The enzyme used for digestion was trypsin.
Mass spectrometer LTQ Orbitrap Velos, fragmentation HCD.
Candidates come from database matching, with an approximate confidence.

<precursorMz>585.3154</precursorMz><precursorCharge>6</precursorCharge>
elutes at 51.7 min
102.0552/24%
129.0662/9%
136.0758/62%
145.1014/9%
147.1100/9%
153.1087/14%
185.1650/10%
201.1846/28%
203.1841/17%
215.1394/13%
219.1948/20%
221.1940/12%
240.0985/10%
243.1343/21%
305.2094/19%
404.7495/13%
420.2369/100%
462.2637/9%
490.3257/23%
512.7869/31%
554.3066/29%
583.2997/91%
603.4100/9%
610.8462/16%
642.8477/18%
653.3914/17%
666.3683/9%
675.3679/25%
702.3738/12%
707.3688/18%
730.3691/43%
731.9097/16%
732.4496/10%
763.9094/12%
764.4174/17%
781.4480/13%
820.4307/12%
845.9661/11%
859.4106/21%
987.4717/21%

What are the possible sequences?
(+304.21)-DYFEQYGK(+304.21)IEVIEIM(+15.99)TDRGSGK(+304.21) (confident, 99%)

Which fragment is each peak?
404.7495 → y5 2+
462.2637 → y6 2+
512.7869 → y7 2+
642.8477 → y9 2+
707.3688 → y10 2+
763.9094 → y11 2+
420.2369 → b1
583.2997 → b2
730.3691 → b3
859.4106 → b4
987.4717 → b5
820.4307 → b8 2+
490.3257 → y2-H2O
610.8462 → y9-CH4SO 2+
675.3679 → y10-CH4SO 2+
731.9097 → y11-CH4SO 2+
702.3738 → a3
215.1394 → int IE-CO
243.1343 → int IE
603.4100 → int GK(+304.21)I
653.3914 → int YGK(+304.21)
732.4496 → int GK(+304.21)IE
781.4480 → int QYGK(+304.21)
102.0552 → imm(E)
136.0758 → imm(Y)
305.2094 → tag ion
764.4174 → y11 2+ M+1

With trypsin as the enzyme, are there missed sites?
2; cleavage was missed after K8 and R18.